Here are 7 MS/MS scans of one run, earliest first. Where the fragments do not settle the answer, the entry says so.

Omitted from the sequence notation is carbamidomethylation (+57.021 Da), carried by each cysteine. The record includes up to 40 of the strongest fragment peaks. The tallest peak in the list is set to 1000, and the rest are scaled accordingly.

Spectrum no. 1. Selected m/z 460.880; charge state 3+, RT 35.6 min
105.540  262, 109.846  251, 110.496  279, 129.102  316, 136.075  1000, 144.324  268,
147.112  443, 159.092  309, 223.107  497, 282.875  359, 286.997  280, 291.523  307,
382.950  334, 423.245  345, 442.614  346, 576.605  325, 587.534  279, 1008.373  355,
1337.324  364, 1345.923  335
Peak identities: none made
Best match: unidentified

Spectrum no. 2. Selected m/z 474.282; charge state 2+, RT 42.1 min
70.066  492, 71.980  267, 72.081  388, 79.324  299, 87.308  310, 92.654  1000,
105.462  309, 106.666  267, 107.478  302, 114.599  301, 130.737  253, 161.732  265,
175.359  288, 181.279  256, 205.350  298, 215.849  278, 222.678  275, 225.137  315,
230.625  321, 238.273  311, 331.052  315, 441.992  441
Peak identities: none made
Best match: unidentified

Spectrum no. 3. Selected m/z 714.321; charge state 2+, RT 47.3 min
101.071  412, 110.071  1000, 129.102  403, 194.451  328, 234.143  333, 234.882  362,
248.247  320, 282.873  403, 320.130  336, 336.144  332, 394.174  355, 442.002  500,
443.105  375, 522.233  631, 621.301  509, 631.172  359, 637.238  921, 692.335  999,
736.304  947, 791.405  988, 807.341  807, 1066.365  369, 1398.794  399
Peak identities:
y6	692.34
b7	736.30
y1-H2O	129.10
immonium Q	101.07
immonium H	110.07
Best match: NGPESNHQAQSMK, 40%

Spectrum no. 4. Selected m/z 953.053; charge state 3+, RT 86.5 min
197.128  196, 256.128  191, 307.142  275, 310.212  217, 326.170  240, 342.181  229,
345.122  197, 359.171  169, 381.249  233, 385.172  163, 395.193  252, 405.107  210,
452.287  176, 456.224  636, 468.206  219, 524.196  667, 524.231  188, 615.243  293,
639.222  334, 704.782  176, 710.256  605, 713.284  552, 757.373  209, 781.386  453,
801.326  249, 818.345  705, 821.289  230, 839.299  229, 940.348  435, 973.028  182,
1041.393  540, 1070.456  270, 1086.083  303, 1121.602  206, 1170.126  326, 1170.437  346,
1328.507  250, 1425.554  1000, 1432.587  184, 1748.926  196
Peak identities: none made
Best match: unknown

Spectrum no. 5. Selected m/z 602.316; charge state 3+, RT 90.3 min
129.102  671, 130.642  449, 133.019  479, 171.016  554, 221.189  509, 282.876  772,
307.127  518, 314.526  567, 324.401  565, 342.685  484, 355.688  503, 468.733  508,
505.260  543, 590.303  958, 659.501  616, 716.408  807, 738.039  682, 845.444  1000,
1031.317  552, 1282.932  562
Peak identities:
y4	590.30
b6	716.41
b7	845.44
Best match: FARLDIEPSSVTWQR, 60%

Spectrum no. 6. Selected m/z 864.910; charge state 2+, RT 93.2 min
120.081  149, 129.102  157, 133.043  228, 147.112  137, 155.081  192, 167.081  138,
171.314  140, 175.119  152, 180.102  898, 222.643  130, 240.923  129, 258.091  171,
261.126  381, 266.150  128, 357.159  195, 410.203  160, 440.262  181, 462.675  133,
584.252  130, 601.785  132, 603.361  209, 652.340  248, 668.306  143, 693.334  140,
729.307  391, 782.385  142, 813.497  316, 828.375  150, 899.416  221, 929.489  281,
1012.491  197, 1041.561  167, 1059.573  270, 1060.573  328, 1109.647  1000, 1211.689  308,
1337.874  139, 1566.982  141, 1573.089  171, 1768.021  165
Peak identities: none made
Best match: unknown

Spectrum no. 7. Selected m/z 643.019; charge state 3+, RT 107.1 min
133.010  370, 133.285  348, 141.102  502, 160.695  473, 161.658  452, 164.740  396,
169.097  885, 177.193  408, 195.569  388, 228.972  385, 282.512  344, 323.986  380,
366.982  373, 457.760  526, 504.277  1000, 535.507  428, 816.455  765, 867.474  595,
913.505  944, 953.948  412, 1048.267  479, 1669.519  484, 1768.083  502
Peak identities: none made
Best match: none found

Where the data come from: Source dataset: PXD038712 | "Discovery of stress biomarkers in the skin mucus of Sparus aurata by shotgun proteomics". The sample was sourced from Sparus aurata. Sample conditions: material: skin mucus; treatment: hypoxia. enzyme=trypsin. The measurements were made on Q Exactive.